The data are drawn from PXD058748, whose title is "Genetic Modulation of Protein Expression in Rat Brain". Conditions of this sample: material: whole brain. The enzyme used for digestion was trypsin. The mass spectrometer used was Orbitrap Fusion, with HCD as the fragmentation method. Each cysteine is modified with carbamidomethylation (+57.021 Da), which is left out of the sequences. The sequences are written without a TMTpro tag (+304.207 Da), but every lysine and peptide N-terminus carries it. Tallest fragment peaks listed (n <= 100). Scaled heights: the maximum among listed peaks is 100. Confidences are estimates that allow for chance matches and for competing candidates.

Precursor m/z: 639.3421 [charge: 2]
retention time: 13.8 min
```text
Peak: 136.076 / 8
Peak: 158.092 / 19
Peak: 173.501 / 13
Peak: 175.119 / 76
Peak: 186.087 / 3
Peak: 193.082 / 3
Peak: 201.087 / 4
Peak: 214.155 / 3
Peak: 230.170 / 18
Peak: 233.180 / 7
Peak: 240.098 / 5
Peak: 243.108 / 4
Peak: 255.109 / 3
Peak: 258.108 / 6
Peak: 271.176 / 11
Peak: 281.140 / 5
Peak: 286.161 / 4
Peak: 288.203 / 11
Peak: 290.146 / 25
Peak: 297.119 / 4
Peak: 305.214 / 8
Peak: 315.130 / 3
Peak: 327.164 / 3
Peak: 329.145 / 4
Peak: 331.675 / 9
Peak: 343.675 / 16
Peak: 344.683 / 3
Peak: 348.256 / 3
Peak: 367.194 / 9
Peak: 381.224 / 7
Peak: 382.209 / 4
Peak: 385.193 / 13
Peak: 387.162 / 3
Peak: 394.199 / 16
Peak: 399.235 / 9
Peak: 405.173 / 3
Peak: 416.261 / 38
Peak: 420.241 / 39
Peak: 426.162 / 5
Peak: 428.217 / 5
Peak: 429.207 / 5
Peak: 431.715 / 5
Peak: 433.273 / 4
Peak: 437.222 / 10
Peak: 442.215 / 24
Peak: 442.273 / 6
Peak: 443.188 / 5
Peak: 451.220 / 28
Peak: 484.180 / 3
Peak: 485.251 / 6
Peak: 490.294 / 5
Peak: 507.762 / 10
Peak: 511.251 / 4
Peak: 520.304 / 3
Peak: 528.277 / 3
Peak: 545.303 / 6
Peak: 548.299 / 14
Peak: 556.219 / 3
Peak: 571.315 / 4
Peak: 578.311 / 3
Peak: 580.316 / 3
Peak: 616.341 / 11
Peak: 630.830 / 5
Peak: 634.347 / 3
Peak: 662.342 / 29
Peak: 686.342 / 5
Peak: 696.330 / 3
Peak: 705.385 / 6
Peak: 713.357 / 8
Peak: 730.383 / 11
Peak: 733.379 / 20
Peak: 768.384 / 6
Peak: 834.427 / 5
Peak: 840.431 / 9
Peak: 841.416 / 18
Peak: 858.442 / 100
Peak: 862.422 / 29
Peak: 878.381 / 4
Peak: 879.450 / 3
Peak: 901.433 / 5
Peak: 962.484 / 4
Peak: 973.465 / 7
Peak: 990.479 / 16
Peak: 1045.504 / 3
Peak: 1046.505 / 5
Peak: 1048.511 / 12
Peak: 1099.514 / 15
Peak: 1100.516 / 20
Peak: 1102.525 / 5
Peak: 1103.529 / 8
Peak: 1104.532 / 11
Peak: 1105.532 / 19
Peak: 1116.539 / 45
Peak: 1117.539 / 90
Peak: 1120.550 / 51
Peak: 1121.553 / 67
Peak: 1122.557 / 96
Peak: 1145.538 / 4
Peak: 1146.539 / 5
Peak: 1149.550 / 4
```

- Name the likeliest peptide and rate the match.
  DQNAEQIR
ID confidence: firm, 99%

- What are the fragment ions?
  858.442 y7, 175.119 y1, 420.241 b1, 416.261 y3, 862.422 b5, 662.342 b3, 733.379 b4, 158.092 y1-NH3, 841.416 y7-NH3, 990.479 b6, 548.299 b2, 616.341 y5, 730.383 y6, 288.203 y2, 271.176 y2-NH3, 840.431 y7-H2O, 399.235 y3-NH3, 713.357 y6-NH3, 305.214 cleaved tag, 705.385 a4, 545.303 y4, 834.427 a5, 630.830 p-NH3²⁺, 443.188 int. QNAE, 329.145 int. AEQ, 297.119 int. NAE-H2O, 962.484 a6, 315.130 int. NAE, 528.277 y4-NH3, 634.347 a3, 520.304 a2

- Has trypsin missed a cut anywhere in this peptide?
  No missed sites.

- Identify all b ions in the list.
  b1, b2, b3, b4, b5 and b6.

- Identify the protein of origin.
  SEC63 homolog, protein translocation regulator (Sec63, A0A8I5ZYJ9), residues 38 to 45.

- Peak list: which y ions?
  y1, y2, y3, y4, y5, y6 and y7.